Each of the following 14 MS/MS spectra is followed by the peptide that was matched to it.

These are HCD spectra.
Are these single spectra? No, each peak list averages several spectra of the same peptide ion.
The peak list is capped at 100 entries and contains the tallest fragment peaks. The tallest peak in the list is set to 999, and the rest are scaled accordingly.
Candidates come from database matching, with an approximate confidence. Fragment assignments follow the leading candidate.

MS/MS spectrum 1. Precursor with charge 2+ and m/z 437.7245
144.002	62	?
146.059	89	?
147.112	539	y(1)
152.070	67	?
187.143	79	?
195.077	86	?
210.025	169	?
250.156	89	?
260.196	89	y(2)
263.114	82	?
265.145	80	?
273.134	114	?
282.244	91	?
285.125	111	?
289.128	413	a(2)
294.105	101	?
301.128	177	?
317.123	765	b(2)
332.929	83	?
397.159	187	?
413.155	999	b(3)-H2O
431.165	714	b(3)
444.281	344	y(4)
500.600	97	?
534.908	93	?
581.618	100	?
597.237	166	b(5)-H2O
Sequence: H(ox)YNPSLK, 0.99
Backbone bonds with an ion: 4 of 6

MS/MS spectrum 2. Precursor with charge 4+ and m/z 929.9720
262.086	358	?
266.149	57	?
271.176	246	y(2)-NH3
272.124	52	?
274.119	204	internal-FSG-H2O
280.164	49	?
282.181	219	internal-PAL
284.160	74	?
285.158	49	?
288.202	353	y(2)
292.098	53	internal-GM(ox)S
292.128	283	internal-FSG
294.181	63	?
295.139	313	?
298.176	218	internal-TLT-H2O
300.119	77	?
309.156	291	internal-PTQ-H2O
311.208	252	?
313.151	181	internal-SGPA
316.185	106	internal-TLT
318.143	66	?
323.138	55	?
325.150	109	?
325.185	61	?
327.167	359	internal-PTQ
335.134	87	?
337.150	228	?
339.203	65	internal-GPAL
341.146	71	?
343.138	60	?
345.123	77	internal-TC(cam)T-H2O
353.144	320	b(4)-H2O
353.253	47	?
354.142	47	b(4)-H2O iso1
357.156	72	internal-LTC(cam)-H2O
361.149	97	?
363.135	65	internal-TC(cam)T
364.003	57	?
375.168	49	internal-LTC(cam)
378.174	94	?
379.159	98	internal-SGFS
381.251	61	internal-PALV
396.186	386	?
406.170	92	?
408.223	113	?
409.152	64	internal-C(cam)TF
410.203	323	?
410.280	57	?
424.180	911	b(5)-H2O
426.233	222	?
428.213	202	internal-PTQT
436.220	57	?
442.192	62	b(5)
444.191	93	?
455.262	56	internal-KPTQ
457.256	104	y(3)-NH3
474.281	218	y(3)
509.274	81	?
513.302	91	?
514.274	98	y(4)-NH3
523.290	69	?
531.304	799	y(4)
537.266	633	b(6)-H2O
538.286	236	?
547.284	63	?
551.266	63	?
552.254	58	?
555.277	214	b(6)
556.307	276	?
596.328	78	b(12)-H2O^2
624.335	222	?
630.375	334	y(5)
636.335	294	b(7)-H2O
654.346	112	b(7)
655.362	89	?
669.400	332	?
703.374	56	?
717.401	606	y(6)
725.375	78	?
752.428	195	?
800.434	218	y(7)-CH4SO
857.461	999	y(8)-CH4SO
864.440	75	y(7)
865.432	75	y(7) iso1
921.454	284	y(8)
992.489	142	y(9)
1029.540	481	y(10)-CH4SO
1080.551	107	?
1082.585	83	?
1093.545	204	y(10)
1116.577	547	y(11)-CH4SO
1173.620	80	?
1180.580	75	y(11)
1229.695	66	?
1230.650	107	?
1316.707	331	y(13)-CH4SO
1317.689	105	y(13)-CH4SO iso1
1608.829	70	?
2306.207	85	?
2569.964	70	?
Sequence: ESGPALVKPTQTLTLTC(cam)TFSGFSLSTAGM(ox)SVGWIR, 0.90
Backbone bonds with an ion: 13 of 34

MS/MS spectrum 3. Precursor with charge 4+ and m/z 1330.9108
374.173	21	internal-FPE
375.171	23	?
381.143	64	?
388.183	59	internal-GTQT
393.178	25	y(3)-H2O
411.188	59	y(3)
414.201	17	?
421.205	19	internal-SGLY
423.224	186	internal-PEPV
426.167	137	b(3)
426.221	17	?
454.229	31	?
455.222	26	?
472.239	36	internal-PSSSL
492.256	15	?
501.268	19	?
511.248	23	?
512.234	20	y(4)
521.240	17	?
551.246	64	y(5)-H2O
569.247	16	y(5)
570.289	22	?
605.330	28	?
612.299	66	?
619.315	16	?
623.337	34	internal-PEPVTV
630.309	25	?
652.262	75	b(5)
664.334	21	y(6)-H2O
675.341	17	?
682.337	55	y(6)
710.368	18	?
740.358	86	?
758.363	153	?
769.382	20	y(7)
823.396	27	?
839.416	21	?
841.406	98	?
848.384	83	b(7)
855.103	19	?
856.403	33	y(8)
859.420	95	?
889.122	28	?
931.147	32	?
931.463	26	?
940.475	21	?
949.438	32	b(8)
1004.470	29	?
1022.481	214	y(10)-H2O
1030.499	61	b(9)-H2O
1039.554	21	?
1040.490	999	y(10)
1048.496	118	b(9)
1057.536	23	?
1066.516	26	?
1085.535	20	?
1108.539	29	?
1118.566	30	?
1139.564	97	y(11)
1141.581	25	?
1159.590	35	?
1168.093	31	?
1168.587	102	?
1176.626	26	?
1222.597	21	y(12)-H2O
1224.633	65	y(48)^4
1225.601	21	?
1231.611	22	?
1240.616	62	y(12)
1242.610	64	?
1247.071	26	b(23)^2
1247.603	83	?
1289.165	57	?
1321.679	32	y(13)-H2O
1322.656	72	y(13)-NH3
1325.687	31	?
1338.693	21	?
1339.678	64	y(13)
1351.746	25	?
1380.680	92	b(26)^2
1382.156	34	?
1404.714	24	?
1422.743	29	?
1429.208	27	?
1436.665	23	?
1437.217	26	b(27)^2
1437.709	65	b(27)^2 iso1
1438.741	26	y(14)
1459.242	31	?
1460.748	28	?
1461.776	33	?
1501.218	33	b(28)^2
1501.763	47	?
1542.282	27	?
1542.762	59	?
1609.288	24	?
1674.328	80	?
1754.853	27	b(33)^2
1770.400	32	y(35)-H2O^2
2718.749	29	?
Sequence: DYFPEPVTVSWNSGALTSGVHTFPAVLQSSGLYSLSSVVTVPSSSLGTQTY, 0.90
Backbone bonds with an ion: 21 of 50

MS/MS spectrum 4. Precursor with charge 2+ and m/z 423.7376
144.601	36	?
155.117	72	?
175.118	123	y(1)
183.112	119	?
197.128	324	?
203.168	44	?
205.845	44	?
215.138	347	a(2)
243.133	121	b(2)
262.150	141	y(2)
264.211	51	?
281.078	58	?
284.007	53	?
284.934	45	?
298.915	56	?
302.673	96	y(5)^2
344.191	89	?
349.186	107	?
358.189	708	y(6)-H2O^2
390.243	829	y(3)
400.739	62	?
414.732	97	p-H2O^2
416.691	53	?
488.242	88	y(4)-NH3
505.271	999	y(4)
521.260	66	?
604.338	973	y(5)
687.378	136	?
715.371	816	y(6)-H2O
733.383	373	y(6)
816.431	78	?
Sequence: LT(fo)VDKSR, 0.99
Backbone bonds with an ion: 6 of 6

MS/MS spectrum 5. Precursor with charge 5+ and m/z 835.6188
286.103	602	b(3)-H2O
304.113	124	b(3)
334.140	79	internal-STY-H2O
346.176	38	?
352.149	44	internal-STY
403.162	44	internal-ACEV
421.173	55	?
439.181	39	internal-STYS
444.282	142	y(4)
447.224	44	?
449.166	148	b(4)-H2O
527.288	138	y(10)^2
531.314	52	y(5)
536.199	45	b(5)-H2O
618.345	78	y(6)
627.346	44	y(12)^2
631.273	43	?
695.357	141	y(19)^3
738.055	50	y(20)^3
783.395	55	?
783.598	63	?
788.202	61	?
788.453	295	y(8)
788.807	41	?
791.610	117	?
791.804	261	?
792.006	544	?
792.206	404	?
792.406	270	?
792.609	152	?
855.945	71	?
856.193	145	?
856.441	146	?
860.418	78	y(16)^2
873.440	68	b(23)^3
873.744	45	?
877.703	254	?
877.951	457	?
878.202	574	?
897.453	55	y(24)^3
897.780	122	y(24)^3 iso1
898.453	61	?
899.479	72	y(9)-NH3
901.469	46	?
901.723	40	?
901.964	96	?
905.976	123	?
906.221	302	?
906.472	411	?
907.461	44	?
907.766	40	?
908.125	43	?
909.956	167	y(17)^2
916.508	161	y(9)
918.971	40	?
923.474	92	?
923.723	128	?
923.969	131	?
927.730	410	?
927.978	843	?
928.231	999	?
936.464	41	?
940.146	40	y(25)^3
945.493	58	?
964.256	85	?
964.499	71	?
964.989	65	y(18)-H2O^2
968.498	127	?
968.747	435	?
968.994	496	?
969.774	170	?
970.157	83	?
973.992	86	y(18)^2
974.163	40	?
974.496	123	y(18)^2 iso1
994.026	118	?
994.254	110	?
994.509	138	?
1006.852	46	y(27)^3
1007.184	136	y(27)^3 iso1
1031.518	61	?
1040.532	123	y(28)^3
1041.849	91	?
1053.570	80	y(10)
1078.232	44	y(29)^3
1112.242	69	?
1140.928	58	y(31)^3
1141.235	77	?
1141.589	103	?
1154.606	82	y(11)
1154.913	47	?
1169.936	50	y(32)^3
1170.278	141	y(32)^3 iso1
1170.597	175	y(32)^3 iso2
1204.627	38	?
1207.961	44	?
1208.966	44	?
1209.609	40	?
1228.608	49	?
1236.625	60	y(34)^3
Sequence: DSTYSLSSTLTLSKADYEKHKVYACEVTHQGLSSPVTK, 0.99
Backbone bonds with an ion: 23 of 37

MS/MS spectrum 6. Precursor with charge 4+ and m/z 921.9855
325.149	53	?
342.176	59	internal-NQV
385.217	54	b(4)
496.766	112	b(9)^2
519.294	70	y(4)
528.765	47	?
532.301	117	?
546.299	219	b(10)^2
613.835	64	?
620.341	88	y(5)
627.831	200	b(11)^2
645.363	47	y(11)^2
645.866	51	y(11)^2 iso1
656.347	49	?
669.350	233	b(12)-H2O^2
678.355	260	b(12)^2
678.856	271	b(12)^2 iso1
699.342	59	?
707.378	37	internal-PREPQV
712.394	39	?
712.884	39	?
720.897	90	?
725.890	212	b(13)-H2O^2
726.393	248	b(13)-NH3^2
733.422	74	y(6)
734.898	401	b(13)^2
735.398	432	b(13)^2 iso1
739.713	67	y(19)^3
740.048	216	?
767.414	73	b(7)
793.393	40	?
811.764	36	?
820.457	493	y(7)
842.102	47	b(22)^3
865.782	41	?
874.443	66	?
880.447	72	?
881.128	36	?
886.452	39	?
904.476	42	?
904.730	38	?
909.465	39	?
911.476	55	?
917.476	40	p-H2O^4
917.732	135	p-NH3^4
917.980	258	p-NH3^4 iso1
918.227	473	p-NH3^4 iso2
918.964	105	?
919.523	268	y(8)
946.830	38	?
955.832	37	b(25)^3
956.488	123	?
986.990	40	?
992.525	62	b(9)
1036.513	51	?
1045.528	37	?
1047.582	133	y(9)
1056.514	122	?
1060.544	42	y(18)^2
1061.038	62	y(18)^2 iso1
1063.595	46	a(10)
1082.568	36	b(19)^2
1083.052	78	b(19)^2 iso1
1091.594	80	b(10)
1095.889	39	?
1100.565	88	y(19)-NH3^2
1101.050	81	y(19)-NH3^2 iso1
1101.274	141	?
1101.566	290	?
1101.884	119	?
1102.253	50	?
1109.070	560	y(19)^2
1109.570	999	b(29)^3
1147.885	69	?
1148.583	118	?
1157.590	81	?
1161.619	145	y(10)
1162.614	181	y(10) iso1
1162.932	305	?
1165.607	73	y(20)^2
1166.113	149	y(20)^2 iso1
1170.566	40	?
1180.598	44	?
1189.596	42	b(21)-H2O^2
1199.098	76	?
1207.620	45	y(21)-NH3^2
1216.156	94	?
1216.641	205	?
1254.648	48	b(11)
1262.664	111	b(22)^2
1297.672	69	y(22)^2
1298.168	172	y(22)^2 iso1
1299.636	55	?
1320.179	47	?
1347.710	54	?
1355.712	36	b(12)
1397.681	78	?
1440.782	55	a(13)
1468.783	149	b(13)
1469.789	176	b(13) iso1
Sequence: AKGQPREPQVYTLPPSREEMTKNQVSLTC(cam)LVK, 0.99
Backbone bonds with an ion: 18 of 31

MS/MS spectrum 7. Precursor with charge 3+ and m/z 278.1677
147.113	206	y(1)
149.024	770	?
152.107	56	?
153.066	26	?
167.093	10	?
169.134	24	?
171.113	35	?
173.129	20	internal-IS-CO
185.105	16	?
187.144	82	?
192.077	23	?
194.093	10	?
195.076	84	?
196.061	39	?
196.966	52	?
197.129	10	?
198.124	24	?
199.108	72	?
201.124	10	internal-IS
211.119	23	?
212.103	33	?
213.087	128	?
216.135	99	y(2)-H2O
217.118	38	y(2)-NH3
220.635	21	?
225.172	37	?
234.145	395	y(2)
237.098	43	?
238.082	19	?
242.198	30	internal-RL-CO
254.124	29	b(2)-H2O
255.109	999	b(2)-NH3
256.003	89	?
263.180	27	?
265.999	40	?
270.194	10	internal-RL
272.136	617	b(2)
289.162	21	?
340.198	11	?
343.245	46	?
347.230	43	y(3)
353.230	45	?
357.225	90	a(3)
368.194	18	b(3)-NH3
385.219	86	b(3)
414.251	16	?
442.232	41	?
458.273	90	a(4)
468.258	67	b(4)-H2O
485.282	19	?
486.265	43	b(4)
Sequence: DRLTISK, 0.99
Backbone bonds with an ion: 5 of 6

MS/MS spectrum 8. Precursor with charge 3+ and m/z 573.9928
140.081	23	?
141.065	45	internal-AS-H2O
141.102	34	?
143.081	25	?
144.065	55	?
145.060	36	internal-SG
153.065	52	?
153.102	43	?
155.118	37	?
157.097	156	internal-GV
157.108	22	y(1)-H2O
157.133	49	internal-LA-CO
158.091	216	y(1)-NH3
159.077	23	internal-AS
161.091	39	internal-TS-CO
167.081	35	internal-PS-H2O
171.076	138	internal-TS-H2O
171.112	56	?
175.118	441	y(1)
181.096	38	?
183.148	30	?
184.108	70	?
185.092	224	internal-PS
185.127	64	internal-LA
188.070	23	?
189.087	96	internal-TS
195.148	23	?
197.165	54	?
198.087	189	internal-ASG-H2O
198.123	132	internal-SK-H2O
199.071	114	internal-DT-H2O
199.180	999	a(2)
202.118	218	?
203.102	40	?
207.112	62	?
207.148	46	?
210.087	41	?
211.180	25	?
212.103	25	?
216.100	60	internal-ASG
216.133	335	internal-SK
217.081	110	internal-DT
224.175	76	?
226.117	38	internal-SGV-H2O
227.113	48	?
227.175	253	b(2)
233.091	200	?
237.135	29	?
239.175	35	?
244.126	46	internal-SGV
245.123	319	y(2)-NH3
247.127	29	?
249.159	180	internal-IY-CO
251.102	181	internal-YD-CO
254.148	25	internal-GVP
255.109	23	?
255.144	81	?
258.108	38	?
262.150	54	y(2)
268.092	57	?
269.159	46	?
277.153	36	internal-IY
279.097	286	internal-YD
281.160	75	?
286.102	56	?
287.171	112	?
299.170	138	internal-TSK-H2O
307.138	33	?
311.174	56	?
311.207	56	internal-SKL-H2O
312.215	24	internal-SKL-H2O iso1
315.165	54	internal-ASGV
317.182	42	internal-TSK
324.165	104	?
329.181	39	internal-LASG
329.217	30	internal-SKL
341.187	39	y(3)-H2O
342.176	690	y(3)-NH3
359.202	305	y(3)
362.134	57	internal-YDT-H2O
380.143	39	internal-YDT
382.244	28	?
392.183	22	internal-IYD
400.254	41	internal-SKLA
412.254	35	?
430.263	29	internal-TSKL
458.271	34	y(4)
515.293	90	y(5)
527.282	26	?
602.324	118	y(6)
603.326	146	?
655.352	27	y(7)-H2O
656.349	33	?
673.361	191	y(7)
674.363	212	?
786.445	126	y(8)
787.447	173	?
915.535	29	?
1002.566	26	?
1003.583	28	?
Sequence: LLIYDTSKLASGVPSR, 0.99
Backbone bonds with an ion: 9 of 15

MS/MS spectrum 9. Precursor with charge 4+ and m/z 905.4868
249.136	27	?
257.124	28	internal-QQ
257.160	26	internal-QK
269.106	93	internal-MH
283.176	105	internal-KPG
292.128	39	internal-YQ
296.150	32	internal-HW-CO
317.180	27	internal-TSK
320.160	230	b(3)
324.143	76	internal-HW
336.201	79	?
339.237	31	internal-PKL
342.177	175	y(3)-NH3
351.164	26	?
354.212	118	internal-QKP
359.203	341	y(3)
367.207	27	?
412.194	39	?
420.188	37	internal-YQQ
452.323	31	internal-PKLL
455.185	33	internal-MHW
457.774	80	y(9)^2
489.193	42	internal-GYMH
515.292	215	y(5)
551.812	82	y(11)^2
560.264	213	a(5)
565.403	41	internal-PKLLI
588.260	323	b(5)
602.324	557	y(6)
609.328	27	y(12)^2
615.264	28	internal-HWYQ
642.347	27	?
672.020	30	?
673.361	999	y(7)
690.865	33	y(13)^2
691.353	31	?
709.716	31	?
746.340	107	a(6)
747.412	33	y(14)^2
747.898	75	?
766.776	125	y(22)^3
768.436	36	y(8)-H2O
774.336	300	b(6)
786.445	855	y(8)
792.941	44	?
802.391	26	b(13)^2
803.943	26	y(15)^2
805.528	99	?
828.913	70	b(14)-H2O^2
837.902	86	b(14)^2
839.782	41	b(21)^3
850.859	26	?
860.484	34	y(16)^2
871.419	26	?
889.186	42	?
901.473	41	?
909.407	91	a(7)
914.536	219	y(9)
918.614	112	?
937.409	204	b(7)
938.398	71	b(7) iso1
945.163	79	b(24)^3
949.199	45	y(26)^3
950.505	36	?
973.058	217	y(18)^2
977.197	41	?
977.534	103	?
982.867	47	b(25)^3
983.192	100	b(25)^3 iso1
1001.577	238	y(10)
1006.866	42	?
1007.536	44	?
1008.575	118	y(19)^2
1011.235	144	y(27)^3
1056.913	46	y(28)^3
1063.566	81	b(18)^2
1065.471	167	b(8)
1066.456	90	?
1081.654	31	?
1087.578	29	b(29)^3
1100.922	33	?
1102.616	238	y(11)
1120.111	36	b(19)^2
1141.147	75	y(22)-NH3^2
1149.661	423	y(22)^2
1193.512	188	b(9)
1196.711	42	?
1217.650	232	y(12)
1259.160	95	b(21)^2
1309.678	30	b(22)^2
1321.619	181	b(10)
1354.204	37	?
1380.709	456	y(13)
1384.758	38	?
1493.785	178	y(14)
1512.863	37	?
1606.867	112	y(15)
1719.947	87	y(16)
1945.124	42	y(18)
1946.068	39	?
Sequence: VGYMHWYQQKPGKAPKLLIYDTSKLASGVPSR, 0.99
Backbone bonds with an ion: 23 of 31

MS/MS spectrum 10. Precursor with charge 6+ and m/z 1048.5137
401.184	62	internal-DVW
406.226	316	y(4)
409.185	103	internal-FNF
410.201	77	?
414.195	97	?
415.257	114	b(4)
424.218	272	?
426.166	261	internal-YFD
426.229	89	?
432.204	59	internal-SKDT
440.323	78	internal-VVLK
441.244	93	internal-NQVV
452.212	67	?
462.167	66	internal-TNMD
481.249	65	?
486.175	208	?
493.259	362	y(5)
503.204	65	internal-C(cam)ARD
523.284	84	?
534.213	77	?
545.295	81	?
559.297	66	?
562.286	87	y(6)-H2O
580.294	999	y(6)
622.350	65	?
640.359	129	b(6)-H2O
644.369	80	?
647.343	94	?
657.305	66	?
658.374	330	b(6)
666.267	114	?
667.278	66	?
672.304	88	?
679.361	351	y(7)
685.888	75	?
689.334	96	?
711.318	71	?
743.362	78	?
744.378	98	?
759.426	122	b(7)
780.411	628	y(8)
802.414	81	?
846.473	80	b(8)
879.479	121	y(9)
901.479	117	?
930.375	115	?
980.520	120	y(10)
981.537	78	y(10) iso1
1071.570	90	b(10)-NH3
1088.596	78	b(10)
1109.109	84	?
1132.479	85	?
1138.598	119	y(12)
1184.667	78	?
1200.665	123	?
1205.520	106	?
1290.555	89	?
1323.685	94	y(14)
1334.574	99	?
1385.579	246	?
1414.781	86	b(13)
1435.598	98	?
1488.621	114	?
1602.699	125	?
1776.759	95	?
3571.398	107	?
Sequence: LTISKDTSKNQVVLKVTNMDPADTATYYC(cam)ARDMIFNFYFDVWGQGTTVTVSSASTK, 0.90
Backbone bonds with an ion: 15 of 55

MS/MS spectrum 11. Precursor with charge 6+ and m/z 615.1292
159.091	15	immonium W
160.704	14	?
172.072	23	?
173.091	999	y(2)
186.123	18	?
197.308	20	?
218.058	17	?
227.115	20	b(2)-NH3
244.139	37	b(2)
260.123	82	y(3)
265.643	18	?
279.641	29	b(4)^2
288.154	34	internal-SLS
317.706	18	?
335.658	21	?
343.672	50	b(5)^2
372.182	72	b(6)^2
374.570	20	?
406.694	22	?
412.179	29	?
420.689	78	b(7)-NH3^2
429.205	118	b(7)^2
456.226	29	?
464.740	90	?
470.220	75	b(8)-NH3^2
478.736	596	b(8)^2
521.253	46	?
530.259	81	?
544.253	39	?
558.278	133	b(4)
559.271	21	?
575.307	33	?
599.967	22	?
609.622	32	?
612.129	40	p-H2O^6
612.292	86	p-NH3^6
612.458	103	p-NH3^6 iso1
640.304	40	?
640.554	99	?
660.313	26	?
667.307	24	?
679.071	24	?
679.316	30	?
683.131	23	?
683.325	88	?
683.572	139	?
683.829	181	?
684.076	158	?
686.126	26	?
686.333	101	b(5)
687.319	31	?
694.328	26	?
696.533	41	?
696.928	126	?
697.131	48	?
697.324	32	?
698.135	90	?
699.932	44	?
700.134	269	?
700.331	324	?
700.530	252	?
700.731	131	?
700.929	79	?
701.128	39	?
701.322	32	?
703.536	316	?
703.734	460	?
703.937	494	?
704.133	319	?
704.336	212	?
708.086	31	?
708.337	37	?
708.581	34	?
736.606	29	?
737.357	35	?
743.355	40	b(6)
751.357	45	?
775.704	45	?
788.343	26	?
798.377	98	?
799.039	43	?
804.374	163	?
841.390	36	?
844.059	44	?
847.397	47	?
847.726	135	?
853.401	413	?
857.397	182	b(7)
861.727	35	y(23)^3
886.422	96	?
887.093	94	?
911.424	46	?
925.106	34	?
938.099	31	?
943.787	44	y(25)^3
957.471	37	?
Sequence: SRWQQGNVFSC(cam)SVMHEALHNHYTQKSLSLSPG, 0.90
Backbone bonds with an ion: 9 of 31

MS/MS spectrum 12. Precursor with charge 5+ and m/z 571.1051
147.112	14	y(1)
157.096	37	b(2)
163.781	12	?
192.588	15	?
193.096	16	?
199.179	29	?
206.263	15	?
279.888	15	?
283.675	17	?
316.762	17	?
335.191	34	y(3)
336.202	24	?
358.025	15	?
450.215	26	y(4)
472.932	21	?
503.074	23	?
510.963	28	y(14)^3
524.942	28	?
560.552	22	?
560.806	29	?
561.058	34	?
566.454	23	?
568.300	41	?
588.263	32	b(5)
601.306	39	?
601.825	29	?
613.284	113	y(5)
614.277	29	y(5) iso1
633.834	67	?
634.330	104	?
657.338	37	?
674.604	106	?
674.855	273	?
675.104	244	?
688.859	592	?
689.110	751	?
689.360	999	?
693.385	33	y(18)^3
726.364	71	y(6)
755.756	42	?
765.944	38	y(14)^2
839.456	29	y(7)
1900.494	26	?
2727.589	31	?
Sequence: VGYMHWYQQKPGKAPKLLIYDTSK, 0.90
Backbone bonds with an ion: 10 of 23

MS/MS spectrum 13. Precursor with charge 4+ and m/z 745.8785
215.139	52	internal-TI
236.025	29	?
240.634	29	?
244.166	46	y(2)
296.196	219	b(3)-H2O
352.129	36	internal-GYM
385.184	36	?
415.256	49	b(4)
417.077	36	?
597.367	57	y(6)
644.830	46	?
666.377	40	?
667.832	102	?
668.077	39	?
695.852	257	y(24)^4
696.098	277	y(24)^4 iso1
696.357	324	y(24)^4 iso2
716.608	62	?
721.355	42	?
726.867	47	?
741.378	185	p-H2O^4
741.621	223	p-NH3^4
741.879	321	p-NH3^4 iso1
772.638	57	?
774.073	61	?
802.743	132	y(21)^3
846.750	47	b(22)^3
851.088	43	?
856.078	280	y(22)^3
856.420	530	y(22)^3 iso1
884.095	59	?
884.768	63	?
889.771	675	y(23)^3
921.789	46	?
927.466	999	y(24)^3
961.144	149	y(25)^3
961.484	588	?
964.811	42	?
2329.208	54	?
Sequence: VTITC(cam)SASSRVGYMHWYQQKPGKAPK, 0.90
Backbone bonds with an ion: 8 of 25

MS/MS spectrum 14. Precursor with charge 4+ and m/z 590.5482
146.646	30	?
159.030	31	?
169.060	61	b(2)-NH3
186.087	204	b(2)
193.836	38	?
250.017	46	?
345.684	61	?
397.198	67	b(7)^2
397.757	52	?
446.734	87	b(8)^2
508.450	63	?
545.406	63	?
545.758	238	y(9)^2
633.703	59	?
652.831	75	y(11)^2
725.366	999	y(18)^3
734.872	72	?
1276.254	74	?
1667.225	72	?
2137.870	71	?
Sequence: GQPREPQVYTLPPSREEM(ox)TK, 0.85
Backbone bonds with an ion: 5 of 19